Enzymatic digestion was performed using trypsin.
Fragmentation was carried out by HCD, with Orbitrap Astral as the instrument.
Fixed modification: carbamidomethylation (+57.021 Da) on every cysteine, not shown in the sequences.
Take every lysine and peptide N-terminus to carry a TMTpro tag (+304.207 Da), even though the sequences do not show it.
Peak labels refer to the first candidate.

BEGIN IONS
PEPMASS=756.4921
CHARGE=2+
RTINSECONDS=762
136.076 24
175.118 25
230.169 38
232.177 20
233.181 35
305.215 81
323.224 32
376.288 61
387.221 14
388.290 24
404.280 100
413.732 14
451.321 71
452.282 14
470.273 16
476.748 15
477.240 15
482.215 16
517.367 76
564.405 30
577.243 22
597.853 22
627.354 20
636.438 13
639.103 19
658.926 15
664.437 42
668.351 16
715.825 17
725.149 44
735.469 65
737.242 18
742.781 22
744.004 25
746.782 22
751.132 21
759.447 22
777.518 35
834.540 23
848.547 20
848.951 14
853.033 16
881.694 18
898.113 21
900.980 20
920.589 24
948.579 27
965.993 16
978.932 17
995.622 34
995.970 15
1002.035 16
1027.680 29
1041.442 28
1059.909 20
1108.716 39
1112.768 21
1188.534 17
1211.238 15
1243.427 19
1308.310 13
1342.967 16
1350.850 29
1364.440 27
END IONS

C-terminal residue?
It is lysine (K).

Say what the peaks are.
y1 +K 451.32; y2 +L 564.41; y4 +GN 735.47; y5 +L 848.55; y6 +F 995.62; y7 +L 1108.72; b1 +V 404.28; b2 +L 517.37; b3 +F 664.44; b4 +L 777.52; b5 +G 834.54; b6 +N 948.58; a1 376.29; a3 636.44; a6 920.59; tag ion 305.22

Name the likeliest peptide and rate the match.
VLFLGNLK
Confidence: 0.99

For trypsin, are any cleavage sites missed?
Missed cleavages: none.

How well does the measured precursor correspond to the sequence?
The theoretical value, m/z 756.4939, yields a relative error of -2.4 ppm.